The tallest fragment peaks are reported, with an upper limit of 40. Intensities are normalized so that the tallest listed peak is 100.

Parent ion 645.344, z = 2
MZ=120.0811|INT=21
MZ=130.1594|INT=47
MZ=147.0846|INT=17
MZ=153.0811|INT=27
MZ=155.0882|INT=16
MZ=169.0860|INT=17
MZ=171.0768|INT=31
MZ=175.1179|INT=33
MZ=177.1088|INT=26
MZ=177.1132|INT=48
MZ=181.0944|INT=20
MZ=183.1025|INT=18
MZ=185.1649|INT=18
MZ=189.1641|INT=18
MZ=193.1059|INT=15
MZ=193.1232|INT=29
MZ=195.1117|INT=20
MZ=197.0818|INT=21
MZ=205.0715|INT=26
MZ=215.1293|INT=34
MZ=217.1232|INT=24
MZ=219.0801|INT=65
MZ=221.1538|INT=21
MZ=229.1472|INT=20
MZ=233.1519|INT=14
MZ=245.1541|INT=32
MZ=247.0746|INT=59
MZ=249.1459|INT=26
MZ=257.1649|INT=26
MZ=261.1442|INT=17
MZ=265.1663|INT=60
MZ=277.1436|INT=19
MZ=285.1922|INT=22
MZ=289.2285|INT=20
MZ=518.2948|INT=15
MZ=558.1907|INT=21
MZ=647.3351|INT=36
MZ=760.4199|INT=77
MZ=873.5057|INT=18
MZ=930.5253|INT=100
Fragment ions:
930.5253 y8
760.4199 y6
219.0801 a2
247.0746 b2
647.3351 y5
175.1179 y1
873.5057 y7
518.2948 y4
Candidate: DMIGILEETIR
Probability: 99%
Mods: none
Molecular formula: C55H96N14O19S
Bonds covered: 7 of 10
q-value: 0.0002
Observed mass: 1288.673 Da

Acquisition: Experimental condition: organism: Physcomitrella patens. For digestion, trypsin was used. Source instrument: Q Exactive.